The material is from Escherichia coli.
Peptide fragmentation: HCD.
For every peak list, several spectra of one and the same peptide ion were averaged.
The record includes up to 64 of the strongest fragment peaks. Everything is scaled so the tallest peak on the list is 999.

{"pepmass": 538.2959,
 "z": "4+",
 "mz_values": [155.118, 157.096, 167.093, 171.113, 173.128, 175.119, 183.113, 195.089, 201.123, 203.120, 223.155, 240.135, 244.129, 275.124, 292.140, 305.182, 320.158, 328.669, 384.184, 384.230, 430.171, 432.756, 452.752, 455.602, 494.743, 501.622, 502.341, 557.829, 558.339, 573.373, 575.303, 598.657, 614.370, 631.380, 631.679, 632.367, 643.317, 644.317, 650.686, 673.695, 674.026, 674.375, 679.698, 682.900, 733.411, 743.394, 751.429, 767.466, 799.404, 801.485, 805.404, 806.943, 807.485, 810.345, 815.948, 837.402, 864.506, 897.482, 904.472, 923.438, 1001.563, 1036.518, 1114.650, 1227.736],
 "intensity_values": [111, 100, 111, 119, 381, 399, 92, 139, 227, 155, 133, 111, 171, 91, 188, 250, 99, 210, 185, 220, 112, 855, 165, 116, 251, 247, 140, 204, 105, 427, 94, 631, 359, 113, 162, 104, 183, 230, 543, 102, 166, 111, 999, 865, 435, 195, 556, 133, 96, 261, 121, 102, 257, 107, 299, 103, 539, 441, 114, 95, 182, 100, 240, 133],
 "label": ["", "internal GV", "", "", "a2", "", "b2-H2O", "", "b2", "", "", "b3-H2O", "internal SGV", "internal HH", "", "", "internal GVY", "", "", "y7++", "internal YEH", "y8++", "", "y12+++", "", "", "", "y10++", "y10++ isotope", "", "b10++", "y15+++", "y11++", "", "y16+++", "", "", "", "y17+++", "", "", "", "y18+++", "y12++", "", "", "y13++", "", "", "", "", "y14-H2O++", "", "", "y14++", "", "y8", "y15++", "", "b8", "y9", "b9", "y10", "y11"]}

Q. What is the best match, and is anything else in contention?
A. LSGVYEHHILHPHALLTRG 0.99